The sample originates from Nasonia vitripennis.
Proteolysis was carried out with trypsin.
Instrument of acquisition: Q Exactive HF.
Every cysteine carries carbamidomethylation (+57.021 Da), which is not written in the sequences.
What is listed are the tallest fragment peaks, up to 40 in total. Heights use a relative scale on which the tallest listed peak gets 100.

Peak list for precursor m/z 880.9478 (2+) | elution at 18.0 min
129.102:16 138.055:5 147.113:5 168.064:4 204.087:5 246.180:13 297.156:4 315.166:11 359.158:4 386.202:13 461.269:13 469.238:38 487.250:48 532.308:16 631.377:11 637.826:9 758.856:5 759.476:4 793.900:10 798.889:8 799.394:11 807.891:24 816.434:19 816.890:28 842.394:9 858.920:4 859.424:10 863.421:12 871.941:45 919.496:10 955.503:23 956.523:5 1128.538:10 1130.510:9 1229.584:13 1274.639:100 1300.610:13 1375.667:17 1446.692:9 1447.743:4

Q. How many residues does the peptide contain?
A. 16 residues.

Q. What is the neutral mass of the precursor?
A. 1759.881 Da, from (m/z − 1.00728) × 2.

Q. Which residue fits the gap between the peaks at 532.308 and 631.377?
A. A difference of 99.069 is observed; it matches valine (V), residue mass 99.068.

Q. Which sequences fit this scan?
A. KGEATPEECKVASQVK
Confidence: 0.99

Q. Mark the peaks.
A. y(1) (147.11), y(2) (246.18), y(4) (461.27), y(5) (532.31), y(6) (631.38), y(7) (759.48), y(8) (919.50), y(11) (1274.64), y(11) 2+ (637.83), y(12) (1375.67), y(15) 2+ (816.89), b(3) (315.17), b(4) (386.20), b(5) (487.25), b(8) (842.39), b(10) (1130.51), b(11) (1229.58), b(12) (1300.61), b(15) 2+ (807.89), y(1)-H2O (129.10), b(3)-H2O (297.16), b(5)-H2O (469.24), b(15)-H2O 2+ (798.89), prec-H2O 2+ (871.94), internal-GEAT (359.16), b(15)-H2O 2+ M+1 (799.39)

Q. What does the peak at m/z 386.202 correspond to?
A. m/z 386.202 is due to b(4), that is, the first 4 residues (KGEA), charge 1+.

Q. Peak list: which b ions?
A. b3, b4, b5, b8, b10, b11, b12 and b15.

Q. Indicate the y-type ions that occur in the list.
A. y1, y2, y4, y5, y6, y7, y8, y11, y12 and y15.

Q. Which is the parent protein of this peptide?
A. 60S ribosomal protein L13 (100116342, K7IV97), residues 134 to 149.